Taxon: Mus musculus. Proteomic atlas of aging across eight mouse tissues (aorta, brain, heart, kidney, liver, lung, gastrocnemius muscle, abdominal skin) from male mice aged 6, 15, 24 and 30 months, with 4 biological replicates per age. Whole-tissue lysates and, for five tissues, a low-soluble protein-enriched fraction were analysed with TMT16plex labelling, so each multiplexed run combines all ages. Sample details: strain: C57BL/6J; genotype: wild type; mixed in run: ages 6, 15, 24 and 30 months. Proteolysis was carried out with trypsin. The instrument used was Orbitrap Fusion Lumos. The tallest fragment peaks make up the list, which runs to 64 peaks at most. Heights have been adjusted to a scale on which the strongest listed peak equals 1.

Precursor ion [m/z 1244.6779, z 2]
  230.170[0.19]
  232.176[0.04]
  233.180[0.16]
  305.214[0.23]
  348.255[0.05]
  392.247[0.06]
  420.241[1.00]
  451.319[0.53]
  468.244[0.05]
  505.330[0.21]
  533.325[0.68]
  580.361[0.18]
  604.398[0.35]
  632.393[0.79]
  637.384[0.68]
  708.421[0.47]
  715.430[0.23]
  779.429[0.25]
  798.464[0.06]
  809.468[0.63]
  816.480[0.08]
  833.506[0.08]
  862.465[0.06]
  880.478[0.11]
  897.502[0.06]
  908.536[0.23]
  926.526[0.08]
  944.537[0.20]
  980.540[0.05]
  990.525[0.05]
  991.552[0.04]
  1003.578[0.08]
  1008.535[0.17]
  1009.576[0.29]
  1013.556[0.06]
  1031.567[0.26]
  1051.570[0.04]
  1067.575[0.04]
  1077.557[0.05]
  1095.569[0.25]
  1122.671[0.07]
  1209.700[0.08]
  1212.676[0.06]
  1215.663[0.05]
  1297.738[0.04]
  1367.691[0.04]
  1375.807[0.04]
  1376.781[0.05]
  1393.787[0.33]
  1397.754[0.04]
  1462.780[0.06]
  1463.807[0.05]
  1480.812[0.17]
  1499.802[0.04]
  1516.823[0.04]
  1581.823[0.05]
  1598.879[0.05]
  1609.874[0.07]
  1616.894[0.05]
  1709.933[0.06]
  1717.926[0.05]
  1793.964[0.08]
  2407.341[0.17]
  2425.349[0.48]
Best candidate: [+304.2071]-DIVM[+15.9949]TQSPSSLTVTAGEK[+304.2071] (confidence 99%)
Mods: a TMTpro tag on the N-terminus, oxidation on M4 and a TMTpro tag on K18
Chemical formula: C94[13C]14H184N22[15N]4O37S
Calculated monoisotopic mass: 2487.3388 Da
Mass error: +1.0 ppm
Share of listed intensity explained: 79%
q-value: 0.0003
From protein: Immunoglobulin kappa variable 8-19 (Igkv8-19, A0A0G2JFN8)
Order not shown by the fragments: P8-S9
Peak annotations: [(305.214, "intact tag"), (392.247, "a1"), (420.241, "b1"), (451.319, "y1"), (505.330, "a2"), (533.325, "b2"), (580.361, "y2"), (604.398, "a3"), (632.393, "b3"), (637.384, "y3"), (708.421, "y4"), (715.430, "b4-CH4SO"), (779.429, "b4"), (809.468, "y5"), (816.480, "b5-CH4SO"), (862.465, "b5-H2O"), (880.478, "b5"), (908.536, "y6"), (944.537, "b6-CH4SO"), (980.540, "a6"), (990.525, "b6-H2O"), (1008.535, "b6"), (1009.576, "y7"), (1031.567, "b7-CH4SO"), (1067.575, "a7"), (1077.557, "b7-H2O"), (1095.569, "b7"), (1122.671, "y8"), (1209.700, "y9"), (1212.676, "parent-CH4SO^2"), (1393.787, "y11"), (1480.812, "y12"), (1516.823, "b12-CH4SO"), (1709.933, "y14")]